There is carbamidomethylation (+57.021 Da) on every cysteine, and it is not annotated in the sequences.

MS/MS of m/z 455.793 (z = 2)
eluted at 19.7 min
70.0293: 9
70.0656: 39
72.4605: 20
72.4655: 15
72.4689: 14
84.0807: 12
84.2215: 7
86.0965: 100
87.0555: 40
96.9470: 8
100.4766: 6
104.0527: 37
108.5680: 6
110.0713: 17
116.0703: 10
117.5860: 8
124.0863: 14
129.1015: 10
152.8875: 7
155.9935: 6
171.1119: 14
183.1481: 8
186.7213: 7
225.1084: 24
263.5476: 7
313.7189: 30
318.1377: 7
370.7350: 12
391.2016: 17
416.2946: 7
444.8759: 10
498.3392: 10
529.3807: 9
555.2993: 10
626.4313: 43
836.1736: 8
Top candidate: LGNPILRK [99%]
Modifications: none
Chemical formula: C41H75N13O10
Share of listed intensity explained: 50%
Backbone bonds with an ion: 4 of 7
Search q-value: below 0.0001
Observed mass: 909.571 Da
Residues the ladder does not order: L1-G2, L6-K8
Labelled peaks:
imm L/I	86.0965
y5	626.4313
imm N	87.0555
imm P	70.0656
y5^2	313.7189
b2	171.1119
imm K-17	84.0807
y1-18	129.1015
y4	529.3807
y3	416.2946

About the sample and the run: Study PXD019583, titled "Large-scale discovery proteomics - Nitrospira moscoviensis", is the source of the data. Biological source: Nitrospira moscoviensis. Recorded for this sample: run type: fraction series; strain: M-1; genome: NZ_CP011801.1; material: cells; medium: NOB mineral salts medium with nitrite; setting: membrane bioreactor, steady state; extract: soluble protein fraction, high pH reversed-phase fractionated; fraction: high pH fraction 6. Protein cleavage by trypsin. Spectra from Q Exactive.